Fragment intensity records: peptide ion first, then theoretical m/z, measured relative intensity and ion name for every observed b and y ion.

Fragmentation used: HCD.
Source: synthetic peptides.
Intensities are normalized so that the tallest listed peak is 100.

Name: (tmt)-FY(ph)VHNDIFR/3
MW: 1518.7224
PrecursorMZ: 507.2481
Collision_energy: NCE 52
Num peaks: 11
175.119 54 y1
322.187 17 y2
377.239 100 b1
428.701 3 b4(2+)
435.271 27 y3
543.236 1 b6(2+)
550.298 6 y4
620.268 46 b2
664.341 9 y5
719.337 7 b3
801.400 2 y6

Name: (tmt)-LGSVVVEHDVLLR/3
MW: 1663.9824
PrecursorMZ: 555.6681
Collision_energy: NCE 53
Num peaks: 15
175.119 33 y1
288.203 6 y2
343.254 18 b1
376.724 1 y6(2+)
400.276 29 b2
401.287 9 y3
487.308 100 b3
500.355 21 y4
586.376 42 b4
615.382 12 y5
685.445 15 b5
752.441 3 y6
784.513 2 b6
881.484 1 y7
913.556 1 b7

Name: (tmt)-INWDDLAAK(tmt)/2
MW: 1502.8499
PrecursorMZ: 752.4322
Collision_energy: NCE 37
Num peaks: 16
343.254 68 b1
376.276 65 y1
447.313 60 y2
457.297 55 b2
518.350 50 y3
631.434 74 y4
643.377 14 b3
746.461 46 y5
758.403 51 b4
861.488 29 y6
873.430 100 b5
986.514 29 b6
1047.567 16 y7
1057.552 33 b7
1128.589 15 b8
1161.610 30 y8

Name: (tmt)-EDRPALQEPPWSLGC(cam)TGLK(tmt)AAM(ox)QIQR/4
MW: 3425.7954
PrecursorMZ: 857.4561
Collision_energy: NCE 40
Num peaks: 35
175.119 50 y1
303.178 8 y2
315.674 10 b3(2+)
359.213 10 b1
399.719 5 b5(2+)
416.262 9 y3
456.261 12 b6(2+)
474.240 27 b2
520.290 40 b7(2+)
544.320 11 y4
584.812 100 b8(2+)
630.341 11 b3
633.338 81 b9(2+)
681.864 18 b10(2+)
721.385 3 y17(3+)
731.424 3 y11(2+)
762.393 8 y6
774.904 17 b11(2+)
798.431 8 b5
818.420 30 b12(2+)
833.430 9 y7
839.950 3 y13(2+)
874.962 7 b13(2+)
889.144 3 b20(3+)
896.492 8 y14(2+)
903.473 14 b14(2+)
911.515 10 b6
912.823 3 b21(3+)
940.008 6 y15(2+)
983.488 18 b15(2+)
1023.537 6 y25(3+)
1039.573 17 b7
1062.523 8 b17(2+)
1130.101 3 y18(2+)
1168.616 52 b8

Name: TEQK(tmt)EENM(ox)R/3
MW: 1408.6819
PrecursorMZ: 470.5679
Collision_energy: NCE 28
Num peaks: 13
175.119 1 y1
231.098 29 b2
322.154 1 y2
358.711 11 b4(2+)
359.156 4 b3
423.232 4 b5(2+)
436.197 13 y3
487.753 1 b6(2+)
526.274 40 y6(2+)
565.240 13 y4
590.303 100 y7(2+)
654.824 9 y8(2+)
694.282 19 y5

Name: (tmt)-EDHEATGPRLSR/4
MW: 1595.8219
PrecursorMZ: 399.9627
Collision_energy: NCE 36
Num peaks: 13
175.119 34 y1
262.151 11 y2
306.153 18 b3(2+)
314.698 6 y5(2+)
343.209 10 y6(2+)
359.213 20 b1
370.674 15 b4(2+)
393.733 17 y7(2+)
406.193 6 b5(2+)
429.251 58 y8(2+)
474.240 100 b2
493.773 50 y9(2+)
611.299 12 b3

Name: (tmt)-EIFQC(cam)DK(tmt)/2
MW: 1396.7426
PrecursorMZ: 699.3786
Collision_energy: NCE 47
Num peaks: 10
359.213 100 b1
376.276 35 y1
472.297 30 b2
491.303 6 y2
619.365 10 b3
651.333 7 y3
747.424 3 b4
779.392 2 y4
926.460 3 y5
1022.481 1 b6

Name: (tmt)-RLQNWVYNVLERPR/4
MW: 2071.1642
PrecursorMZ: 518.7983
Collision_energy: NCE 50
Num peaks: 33
175.119 98 y1
193.639 27 b1(2+)
214.640 14 y3(2+)
250.181 4 b2(2+)
257.161 2 y6(3+)
272.172 87 y2
279.161 2 y4(2+)
295.175 7 y7(3+)
314.211 14 b3(2+)
335.703 4 y5(2+)
371.232 93 b4(2+)
385.238 6 y6(2+)
386.271 17 b1
428.273 9 y3
442.259 16 y7(2+)
464.272 100 b5(2+)
499.355 36 b2
513.806 39 b6(2+)
523.791 15 y8(2+)
525.279 3 y12(3+)
557.315 12 y4
573.325 7 y9(2+)
595.338 15 b7(2+)
627.414 12 b3
652.359 13 b8(2+)
670.399 18 y5
741.457 56 b4
769.468 8 y6
883.511 13 y7
927.536 26 b5
1026.605 11 b6
1046.574 5 y8
1189.668 3 b7

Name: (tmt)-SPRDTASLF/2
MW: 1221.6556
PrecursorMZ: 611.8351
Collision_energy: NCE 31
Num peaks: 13
166.086 19 y1
279.170 14 y2
317.202 13 b1
343.195 78 b4(2+)
393.719 10 b5(2+)
429.238 9 b6(2+)
472.754 57 b7(2+)
529.296 100 b8(2+)
685.383 7 b4
857.468 6 b6
906.468 32 y8
944.500 24 b7
1057.584 15 b8

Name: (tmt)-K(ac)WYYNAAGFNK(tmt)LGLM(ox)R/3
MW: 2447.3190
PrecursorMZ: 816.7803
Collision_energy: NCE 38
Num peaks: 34
175.119 40 y1
293.681 4 b2(2+)
322.154 11 y2
375.213 6 b3(2+)
400.276 100 b1
456.744 6 b4(2+)
481.805 1 y6(2+)
492.260 5 y4
513.766 5 b5(2+)
538.826 1 y7(2+)
549.284 21 b6(2+)
584.803 1 b7(2+)
586.355 43 b2
605.344 2 y5
640.871 1 y9(2+)
676.390 4 y10(2+)
749.418 43 b3
768.930 1 y12(2+)
850.461 1 y13(2+)
912.482 17 b4
922.498 8 b11(2+)
931.993 1 y14(2+)
979.040 5 b12(2+)
1007.551 8 b13(2+)
1025.032 2 y15(2+)
1026.525 16 b5
1064.093 4 b14(2+)
1097.562 10 b6
1137.611 2 b15(2+)
1168.599 7 b7
1225.620 4 b8
1280.735 1 y9
1372.689 1 b9
1486.732 1 b10

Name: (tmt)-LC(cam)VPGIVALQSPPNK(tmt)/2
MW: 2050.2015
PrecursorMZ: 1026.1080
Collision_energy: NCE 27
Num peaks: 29
343.254 18 b1
376.276 10 y1
490.319 1 y2
503.285 27 b2
587.371 7 y3
602.353 99 b3
684.424 100 y4
699.406 2 b4
725.435 13 y12(2+)
756.428 5 b5
771.456 37 y5
774.969 3 y13(2+)
854.984 1 y14(2+)
869.512 20 b6
899.515 12 y6
968.580 17 b7
1012.599 11 y7
1039.617 13 b8
1083.636 14 y8
1152.701 11 b9
1182.704 10 y9
1280.760 12 b10
1295.788 1 y10
1352.810 2 y11
1367.792 20 b11
1449.863 33 y12
1548.931 2 y13
1675.940 1 b14
1708.962 2 y14

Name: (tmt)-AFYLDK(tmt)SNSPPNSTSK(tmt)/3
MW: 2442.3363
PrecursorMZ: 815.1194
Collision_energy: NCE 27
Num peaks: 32
301.207 40 b1
376.276 24 y1
431.745 12 y6(2+)
448.276 32 b2
463.308 28 y2
480.272 68 y7(2+)
564.355 20 y3
598.858 12 b6(2+)
611.339 28 b3
642.374 12 b7(2+)
651.387 28 y4
699.395 48 b8(2+)
724.423 16 b4
742.911 56 b9(2+)
765.430 16 y5
791.438 8 b10(2+)
802.954 48 y11(2+)
839.450 68 b5
860.468 8 y12(2+)
862.483 60 y6
896.985 8 b12(2+)
917.010 8 y13(2+)
959.536 100 y7
991.025 4 b14(2+)
998.541 12 y14(2+)
1046.568 24 y8
1072.075 16 y15(2+)
1160.611 8 y9
1196.708 8 b6
1247.643 12 y10
1397.783 12 b8
1484.815 16 b9

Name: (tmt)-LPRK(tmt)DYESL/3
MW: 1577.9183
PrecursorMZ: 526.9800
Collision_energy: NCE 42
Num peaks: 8
132.102 34 y1
219.134 32 y2
298.708 15 b3(2+)
343.254 100 b1
534.850 12 b5(2+)
596.408 5 b3
616.382 5 b6(2+)
618.843 37 y8(2+)

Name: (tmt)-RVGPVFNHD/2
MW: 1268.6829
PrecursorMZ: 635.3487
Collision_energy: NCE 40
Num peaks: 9
271.104 100 y2
385.147 13 y3
386.271 24 b1
443.279 32 b6(2+)
500.301 79 b7(2+)
568.830 36 b8(2+)
738.482 19 b5
885.551 23 b6
999.594 96 b7